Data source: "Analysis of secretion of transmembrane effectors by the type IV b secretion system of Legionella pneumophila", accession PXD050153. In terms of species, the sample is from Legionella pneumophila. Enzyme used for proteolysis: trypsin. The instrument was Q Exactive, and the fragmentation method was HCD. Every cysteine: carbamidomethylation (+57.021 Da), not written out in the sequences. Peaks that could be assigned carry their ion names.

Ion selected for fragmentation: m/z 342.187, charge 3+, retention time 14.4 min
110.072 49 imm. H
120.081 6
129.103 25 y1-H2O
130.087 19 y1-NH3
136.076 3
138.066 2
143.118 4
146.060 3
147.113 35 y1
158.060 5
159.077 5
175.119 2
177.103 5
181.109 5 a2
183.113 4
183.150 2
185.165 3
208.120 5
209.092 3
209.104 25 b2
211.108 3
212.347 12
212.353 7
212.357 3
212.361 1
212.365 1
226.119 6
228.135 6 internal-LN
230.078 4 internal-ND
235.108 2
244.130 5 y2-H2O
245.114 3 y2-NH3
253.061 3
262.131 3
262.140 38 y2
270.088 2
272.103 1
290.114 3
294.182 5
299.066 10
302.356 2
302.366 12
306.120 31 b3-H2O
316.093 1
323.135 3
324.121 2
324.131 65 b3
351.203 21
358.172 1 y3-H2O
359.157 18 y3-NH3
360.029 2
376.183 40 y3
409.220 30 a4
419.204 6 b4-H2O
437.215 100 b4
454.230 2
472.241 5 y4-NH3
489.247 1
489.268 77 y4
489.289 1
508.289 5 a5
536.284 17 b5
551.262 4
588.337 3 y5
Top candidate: HADLVLNDK
Estimated confidence: confident
PTMs: none | Molecular formula: C44H73N13O15 | Explained intensity: 79% | Cleavages seen: 7 of 8 | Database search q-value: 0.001 | Protein match: Fimbrial biogenesis and twitching motility protein PilF (lpg1546, Q5ZV94) | Protein positions: 205-213 | Organism: Legionella pneumophila | Neutral mass: 1023.539 Da | Order not fixed by the main ion series: H1-A2